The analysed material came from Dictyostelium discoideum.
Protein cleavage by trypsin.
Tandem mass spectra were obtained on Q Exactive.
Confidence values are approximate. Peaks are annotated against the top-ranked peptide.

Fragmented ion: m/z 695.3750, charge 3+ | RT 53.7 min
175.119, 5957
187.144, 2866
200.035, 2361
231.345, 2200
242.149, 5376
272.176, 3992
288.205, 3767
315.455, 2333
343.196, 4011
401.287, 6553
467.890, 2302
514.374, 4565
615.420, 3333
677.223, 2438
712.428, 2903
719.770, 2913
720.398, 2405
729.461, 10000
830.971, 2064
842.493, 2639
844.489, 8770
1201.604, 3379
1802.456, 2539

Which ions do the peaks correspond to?
175.12 (y1 +R), 288.21 (y2 +L), 401.29 (y3 +L), 514.37 (y4 +I), 615.42 (y5 +T), 729.46 (y6 +N), 844.49 (y7 +D), 1201.60 (y10 +DNQ), 242.15 (b2 +IQ), 343.20 (b3 +T), 712.43 (y6-NH3)

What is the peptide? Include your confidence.
  IQTLQWLDNQDNTILLR, 99%